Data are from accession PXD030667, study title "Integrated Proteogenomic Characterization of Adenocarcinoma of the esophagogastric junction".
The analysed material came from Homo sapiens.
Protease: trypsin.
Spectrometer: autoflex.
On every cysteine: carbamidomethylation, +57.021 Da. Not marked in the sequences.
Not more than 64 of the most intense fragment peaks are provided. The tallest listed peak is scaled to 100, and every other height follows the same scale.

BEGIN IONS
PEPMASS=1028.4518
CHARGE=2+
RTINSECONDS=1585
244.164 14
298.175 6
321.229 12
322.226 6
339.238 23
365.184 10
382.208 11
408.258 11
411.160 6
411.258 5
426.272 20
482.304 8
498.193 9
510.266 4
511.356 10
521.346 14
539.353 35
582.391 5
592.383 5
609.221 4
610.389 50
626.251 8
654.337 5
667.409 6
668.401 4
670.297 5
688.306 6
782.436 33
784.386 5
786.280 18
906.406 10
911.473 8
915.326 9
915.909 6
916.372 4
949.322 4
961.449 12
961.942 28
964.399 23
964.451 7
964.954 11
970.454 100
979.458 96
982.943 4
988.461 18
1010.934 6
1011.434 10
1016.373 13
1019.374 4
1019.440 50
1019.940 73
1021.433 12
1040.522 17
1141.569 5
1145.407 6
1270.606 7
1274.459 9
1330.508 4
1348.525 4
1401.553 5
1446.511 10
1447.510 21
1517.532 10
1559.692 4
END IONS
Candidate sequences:
1) KPLSLAGDEETECQSS[+79.9663]PK 90%
2) KPLSLAGDEETECQS[+79.9663]SPK 5%
PTMs: phosphorylation on S16
Molecular formula: C81H135N22O36PS
Precursor error: +1.1 ppm
Explained intensity: 67%
Bonds covered: 15 of 17
From protein: tRNA 2'-phosphotransferase 1 (TRPT1, Q86TN4)
Precursor neutral mass: 2054.889 Da
Order not shown by the fragments: P2-L3, P17-K18
Peak assignments, assuming the first:
- 244.164: y2
- 411.160: y3
- 498.193: y4
- 626.251: y5
- 786.280: y6
- 915.326: y7
- 1016.373: y8
- 1145.407: y9
- 1274.459: y10
- 1446.511: y12
- 1517.532: y13
- 964.399: y17^2
- 339.238: b3
- 426.272: b4
- 539.353: b5
- 610.389: b6
- 667.409: b7
- 782.436: b8
- 911.473: b9
- 1040.522: b10
- 1141.569: b11
- 1270.606: b12
- 609.221: y5-NH3
- 688.306: y6-H3PO4
- 1348.525: y12-H3PO4
- 321.229: b3-H2O
- 408.258: b4-H2O
- 521.346: b5-H2O
- 592.383: b6-H2O
- 906.406: b17-H3PO4^2
- 511.356: a5
- 582.391: a6
- 979.458: prec-H3PO4^2
- 1019.440: prec-H2O^2
- 1019.940: prec-NH3^2
- 298.175: internal PLS
- 411.258: internal PLSL